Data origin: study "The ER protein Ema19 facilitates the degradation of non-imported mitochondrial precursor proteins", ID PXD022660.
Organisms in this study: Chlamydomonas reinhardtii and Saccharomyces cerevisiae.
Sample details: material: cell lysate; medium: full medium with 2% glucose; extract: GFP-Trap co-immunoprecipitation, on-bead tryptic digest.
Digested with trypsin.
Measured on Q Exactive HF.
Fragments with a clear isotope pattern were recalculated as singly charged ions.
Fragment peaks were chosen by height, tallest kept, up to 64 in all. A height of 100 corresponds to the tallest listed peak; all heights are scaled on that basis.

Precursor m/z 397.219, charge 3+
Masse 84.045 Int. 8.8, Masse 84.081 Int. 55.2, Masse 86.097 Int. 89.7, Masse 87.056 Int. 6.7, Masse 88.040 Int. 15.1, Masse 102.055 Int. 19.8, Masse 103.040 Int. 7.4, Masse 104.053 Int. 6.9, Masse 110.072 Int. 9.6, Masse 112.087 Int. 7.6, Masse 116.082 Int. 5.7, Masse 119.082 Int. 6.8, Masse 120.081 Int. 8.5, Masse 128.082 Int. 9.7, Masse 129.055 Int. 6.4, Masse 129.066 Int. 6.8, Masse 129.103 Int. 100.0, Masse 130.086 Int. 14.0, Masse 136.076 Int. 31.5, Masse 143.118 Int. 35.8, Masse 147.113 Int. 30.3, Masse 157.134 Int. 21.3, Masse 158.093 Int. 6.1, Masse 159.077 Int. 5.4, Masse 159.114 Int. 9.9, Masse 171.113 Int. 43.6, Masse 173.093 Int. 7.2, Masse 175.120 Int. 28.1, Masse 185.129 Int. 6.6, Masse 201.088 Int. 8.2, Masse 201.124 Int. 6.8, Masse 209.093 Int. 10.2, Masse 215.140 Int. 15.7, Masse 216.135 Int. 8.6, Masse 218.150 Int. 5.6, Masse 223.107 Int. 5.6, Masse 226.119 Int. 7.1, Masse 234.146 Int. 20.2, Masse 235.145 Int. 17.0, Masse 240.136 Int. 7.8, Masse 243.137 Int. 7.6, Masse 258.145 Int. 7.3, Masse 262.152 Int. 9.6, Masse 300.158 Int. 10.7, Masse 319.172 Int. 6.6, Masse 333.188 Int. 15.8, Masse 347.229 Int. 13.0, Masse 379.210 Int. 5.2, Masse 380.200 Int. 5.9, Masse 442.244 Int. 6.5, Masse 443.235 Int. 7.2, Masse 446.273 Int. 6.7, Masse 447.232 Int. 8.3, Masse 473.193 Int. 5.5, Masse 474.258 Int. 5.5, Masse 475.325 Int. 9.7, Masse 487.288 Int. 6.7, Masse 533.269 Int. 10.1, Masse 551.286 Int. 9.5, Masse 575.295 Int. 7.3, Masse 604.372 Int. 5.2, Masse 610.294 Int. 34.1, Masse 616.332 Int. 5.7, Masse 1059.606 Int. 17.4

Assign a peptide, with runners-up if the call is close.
{"NKDDLEKISK": "99%"}

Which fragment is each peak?
  84.045 E-H2O immonium
  84.081 K-NH3 immonium
  86.097 L/I immonium
  87.056 a1
  88.040 D immonium
  102.055 E immonium
  129.103 y1-H2O
  130.086 y1-NH3
  147.113 y1
  216.135 y2-H2O
  226.119 b2-NH3
  234.146 y2
  347.229 y3
  473.193 b4
  474.258 y8²⁺
  475.325 y4
  604.372 y5

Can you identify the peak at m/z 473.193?
The identity of the m/z 473.193 peak is b4: the first 4 residues (NKDD), charge 1+.

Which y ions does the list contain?
y1, y2, y3, y4, y5 and y8.